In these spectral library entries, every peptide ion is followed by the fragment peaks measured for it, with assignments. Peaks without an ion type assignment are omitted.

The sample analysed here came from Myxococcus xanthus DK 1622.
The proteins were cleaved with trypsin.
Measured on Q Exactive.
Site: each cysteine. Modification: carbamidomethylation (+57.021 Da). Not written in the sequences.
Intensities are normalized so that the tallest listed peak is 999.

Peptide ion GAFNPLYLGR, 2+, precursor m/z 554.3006
86.097, int 222 <imm. L/I>
87.056, int 20 <imm. N>
101.071, int 66 <a2>
112.088, int 23 <imm. R-NH3>
120.081, int 999 <imm. F>
129.066, int 41 <b2>
136.076, int 491 <imm. Y>
158.092, int 15 <y1-NH3>
175.119, int 174 <y1>
183.149, int 65 <int(PL-CO)>
191.118, int 26 <int(AF-CO)>
211.144, int 43 <int(PL)>
212.104, int 15 <int(NP)>
215.114, int 14 <y2-NH3>
219.113, int 23 <int(AF)>
232.140, int 72 <y2>
234.124, int 34 <int(FN-CO)>
258.123, int 24 <b3-H2O>
262.119, int 183 <int(FN)>
276.134, int 67 <b3>
325.186, int 13 <int(NPL)>
345.224, int 63 <y3>
359.716, int 146 <y6(2+)>
374.208, int 28 <int(PLY)>
390.178, int 13 <b4>
470.205, int 16 <b5-NH3>
472.252, int 83 <int(FNPL)>
508.288, int 166 <y4>
621.374, int 78 <y5>
701.403, int 19 <y6-NH3>
718.425, int 585 <y6>
832.469, int 123 <y7>
979.531, int 17 <y8>
How sure: secure, 99%

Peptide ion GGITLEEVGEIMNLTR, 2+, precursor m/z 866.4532
143.118, int 102 <int(GI-CO)>
158.093, int 80 <y1-NH3>
171.113, int 58 <int(GI)>
175.119, int 535 <y1>
187.071, int 73 <int(GE)>
187.144, int 199 <int(IT-CO)>
197.128, int 101 <int(IT-H2O)>
201.124, int 226 <int(EV-CO)>
215.139, int 286 <int(IT)>
228.134, int 219 <b3>
229.119, int 97 <int(EV)>
243.133, int 133 <int(LE)>
276.167, int 67 <y2>
286.138, int 60 <int(EVG)>
311.171, int 321 <b4-H2O>
329.182, int 244 <b4>
424.258, int 95 <b5-H2O>
503.296, int 79 <y4>
634.332, int 95 <y5>
682.341, int 69 <b7-H2O>
747.410, int 131 <y6>
856.442, int 73 <b9>
933.482, int 999 <y8>
1032.549, int 428 <y9>
1161.591, int 540 <y10>
1290.642, int 473 <y11>
1403.709, int 195 <y12>
How sure: secure, 99%

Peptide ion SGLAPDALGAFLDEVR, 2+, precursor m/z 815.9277
120.081, int 144 <imm. F>
141.103, int 35 <int(AP-CO)>
143.118, int 34 <int(GL-CO)>
145.062, int 13 <b2>
157.134, int 49 <int(LA-CO)>
169.097, int 34 <int(AP)>
171.114, int 36 <int(GL)>
175.119, int 143 <y1>
185.092, int 67 <int(PD-CO)>
185.129, int 46 <int(LA)>
213.087, int 193 <int(PD)>
230.150, int 65 <a3>
240.134, int 45 <b3-H2O>
242.150, int 36 <int(GLA)>
258.145, int 880 <b3>
274.188, int 129 <y2>
276.134, int 13 <int(GAF)>
284.124, int 390 <int(APD)>
300.155, int 14 <int(DAL)>
301.187, int 69 <a4>
311.172, int 42 <b4-H2O>
329.182, int 153 <b4>
355.161, int 47 <int(APDA)>
397.207, int 102 <int(LAPD)>
403.233, int 131 <y3>
408.225, int 12 <b5-H2O>
454.232, int 19 <int(PDALG)>
518.258, int 61 <y4>
523.247, int 26 <b6-H2O>
525.268, int 43 <int(PDALGA)>
584.303, int 38 <a7>
594.289, int 17 <b7-H2O>
612.297, int 19 <b7>
631.342, int 96 <y5>
642.833, int 13 <y12-H2O(2+)>
651.839, int 241 <y12(2+)>
687.355, int 39 <y13(2+)>
725.383, int 13 <b8>
763.405, int 13 <y15-H2O(2+)>
778.409, int 175 <y6>
849.448, int 137 <y7>
906.467, int 766 <y8>
1019.553, int 244 <y9>
1090.590, int 268 <y10>
1205.621, int 147 <y11>
1302.669, int 999 <y12>
1373.696, int 67 <y13>
How sure: secure, 99%

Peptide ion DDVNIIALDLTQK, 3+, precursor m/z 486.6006
101.071, int 75 <imm. Q>
129.103, int 999 <y1-H2O>
130.086, int 227 <y1-NH3>
147.113, int 452 <y1>
203.067, int 222 <a2>
231.061, int 261 <b2>
258.144, int 308 <y2-NH3>
275.171, int 279 <y2>
300.155, int 235 <int(ALD)>
302.133, int 80 <a3>
327.202, int 60 <int(VNI)>
330.128, int 471 <b3>
341.219, int 340 <int(NII)>
376.218, int 463 <y3>
413.242, int 85 <int(IALD)>
426.164, int 82 <b4-H2O>
440.288, int 65 <int(VNII)>
444.173, int 835 <b4>
471.294, int 81 <y4-H2O>
489.303, int 302 <y4>
529.263, int 73 <a5>
540.233, int 69 <b5-NH3>
557.256, int 582 <b5>
604.331, int 582 <y5>
717.406, int 296 <y6>
788.451, int 675 <y7>
How sure: secure, 99%

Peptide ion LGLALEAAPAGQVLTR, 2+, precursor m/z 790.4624
143.118, int 23 <a2>
157.133, int 41 <int(LA-CO)>
171.113, int 83 <b2>
175.119, int 71 <y1>
185.129, int 77 <int(LA)>
197.129, int 43 <int(LT-H2O)>
201.087, int 16 <int(EA)>
215.139, int 25 <int(LT)>
242.150, int 169 <int(GLA)>
243.133, int 46 <int(LE)>
272.125, int 17 <int(EAA)>
276.167, int 25 <y2>
284.197, int 187 <b3>
314.171, int 89 <int(ALE)>
327.239, int 117 <a4>
354.177, int 15 <int(PAGQ)>
355.234, int 227 <b4>
385.207, int 50 <int(ALEA)>
389.251, int 26 <y3>
421.247, int 36 <y8(2+)>
440.324, int 79 <a5>
468.316, int 30 <b5>
488.319, int 16 <y4>
579.347, int 14 <b6-H2O>
668.400, int 37 <b7>
673.399, int 30 <y6>
739.437, int 16 <b8>
744.439, int 23 <y7>
824.464, int 34 <y8-NH3>
841.489, int 999 <y8>
912.526, int 347 <y9>
983.562, int 431 <y10>
1094.596, int 33 <y11-H2O>
1112.606, int 400 <y11>
1225.688, int 194 <y12>
1296.728, int 45 <y13>
How sure: secure, 99%